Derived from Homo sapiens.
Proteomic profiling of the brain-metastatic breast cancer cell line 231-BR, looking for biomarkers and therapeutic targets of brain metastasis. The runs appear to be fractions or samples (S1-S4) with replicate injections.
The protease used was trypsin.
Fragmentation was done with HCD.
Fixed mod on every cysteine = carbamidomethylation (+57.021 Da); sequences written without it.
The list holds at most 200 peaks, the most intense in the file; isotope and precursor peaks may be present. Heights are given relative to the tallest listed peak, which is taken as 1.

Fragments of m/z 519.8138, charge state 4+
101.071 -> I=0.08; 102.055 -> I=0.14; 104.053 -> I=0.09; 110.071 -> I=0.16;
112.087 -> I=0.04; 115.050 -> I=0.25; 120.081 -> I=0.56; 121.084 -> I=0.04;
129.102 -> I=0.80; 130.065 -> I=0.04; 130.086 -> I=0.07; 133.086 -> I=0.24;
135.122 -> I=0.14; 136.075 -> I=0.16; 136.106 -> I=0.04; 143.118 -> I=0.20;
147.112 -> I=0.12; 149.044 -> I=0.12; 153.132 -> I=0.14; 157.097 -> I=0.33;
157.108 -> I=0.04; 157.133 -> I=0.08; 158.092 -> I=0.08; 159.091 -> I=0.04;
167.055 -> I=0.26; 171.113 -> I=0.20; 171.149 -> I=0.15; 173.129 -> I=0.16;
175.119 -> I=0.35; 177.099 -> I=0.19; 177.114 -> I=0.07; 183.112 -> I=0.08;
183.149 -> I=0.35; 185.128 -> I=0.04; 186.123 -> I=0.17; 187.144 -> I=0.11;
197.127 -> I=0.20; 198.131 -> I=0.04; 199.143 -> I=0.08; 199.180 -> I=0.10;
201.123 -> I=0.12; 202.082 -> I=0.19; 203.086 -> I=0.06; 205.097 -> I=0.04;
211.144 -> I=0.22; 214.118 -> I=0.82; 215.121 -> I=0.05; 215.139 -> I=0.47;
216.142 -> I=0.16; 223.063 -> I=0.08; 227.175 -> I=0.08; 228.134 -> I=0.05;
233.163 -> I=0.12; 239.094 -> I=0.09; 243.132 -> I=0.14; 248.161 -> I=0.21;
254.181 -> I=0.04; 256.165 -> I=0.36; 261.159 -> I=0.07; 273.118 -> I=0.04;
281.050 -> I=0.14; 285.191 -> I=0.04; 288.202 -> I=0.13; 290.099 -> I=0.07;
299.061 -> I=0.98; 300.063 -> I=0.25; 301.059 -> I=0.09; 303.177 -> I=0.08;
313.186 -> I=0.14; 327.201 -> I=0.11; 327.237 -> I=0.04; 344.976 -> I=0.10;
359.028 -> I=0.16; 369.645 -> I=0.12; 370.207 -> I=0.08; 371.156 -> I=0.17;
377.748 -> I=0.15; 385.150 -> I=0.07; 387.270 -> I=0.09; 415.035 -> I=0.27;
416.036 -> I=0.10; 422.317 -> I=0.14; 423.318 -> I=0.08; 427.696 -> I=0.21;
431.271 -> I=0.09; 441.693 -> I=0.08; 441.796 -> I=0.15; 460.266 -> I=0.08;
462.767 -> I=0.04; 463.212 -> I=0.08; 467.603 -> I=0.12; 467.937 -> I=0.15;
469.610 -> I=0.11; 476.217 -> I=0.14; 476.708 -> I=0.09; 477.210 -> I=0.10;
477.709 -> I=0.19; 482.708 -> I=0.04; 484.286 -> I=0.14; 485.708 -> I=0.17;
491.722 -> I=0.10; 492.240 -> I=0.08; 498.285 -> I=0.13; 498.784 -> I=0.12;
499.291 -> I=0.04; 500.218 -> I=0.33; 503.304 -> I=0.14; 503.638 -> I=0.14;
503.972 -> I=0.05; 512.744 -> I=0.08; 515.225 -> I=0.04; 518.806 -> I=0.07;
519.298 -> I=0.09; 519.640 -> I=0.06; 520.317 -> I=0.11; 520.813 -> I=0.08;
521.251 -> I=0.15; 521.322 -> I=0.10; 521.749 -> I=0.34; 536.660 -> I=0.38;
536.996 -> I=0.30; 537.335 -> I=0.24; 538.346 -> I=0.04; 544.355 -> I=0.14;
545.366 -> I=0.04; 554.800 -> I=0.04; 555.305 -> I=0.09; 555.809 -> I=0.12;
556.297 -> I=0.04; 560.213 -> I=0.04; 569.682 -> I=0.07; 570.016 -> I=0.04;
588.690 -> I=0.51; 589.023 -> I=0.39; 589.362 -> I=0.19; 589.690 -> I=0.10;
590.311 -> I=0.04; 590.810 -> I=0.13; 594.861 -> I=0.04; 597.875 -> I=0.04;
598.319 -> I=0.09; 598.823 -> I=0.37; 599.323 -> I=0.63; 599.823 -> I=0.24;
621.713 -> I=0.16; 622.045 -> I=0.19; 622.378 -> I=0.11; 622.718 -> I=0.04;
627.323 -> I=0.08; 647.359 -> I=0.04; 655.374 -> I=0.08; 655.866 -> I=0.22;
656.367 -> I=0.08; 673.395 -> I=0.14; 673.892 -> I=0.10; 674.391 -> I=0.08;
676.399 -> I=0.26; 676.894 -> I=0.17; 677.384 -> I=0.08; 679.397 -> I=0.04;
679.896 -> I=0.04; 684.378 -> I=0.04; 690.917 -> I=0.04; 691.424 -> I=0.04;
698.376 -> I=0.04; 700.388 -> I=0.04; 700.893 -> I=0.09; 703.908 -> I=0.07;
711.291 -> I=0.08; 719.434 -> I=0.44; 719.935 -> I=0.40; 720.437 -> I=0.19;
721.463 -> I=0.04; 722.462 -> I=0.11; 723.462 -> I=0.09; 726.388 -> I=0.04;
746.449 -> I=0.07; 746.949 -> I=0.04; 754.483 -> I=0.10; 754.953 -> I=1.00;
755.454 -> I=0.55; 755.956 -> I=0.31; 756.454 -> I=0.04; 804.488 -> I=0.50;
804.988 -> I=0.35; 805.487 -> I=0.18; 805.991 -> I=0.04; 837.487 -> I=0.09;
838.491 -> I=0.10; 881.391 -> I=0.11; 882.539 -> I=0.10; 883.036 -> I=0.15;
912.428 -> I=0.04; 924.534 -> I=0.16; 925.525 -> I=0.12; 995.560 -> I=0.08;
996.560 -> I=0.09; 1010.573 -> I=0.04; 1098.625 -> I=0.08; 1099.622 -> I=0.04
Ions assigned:
y1 +R 175.119
y3 +AG 303.177
y4 +K 431.271
y5 +L 544.355
y7++ +PI 377.748
y8++ +K 441.796
y13++ 690.917
y14++ +G 719.434
y15++ +A 754.953
y16++ +V 804.488
y16+++ 536.660
y17+++ +V 569.682
y18++ +G 882.539
y18+++ 588.690
y19+++ +V 621.713
b1 +[+43.0058]-A 115.050
b2 +V 214.118
b3 +V 313.186
b4 +G 370.207
y1-H2O 157.108
y1-NH3 158.092
a2 186.123
a3 285.191
internal VAG 228.134
internal VVG 256.165
internal GVVA 327.201
imm(R-NH3) 112.087
b2 isotope 215.121
y16+++ isotope 536.996
y16+++ 2nd isotope 537.335
y17+++ isotope 570.016
y18+++ isotope 589.023
y18+++ 2nd isotope 589.362
y19+++ isotope 622.045
y19+++ 2nd isotope 622.378
y19+++ 3rd isotope 622.718
y13++ isotope 691.424
y14++ isotope 719.935
y14++ 2nd isotope 720.437
y15++ isotope 755.454
y15++ 2nd isotope 755.956
y15++ 3rd isotope 756.454
y16++ isotope 804.988
y16++ 2nd isotope 805.487
y16++ 3rd isotope 805.991
y18++ isotope 883.036
Top hit: [+43.0058]-AVVGVVAGGGRIDKPILKAGR
Match confidence: 99%
Formula: C91H162N30O25; Calculated mass: 2075.2327 Da; Species: Homo sapiens; Order taken from the database: G9-D13, P15-I16, A19-G20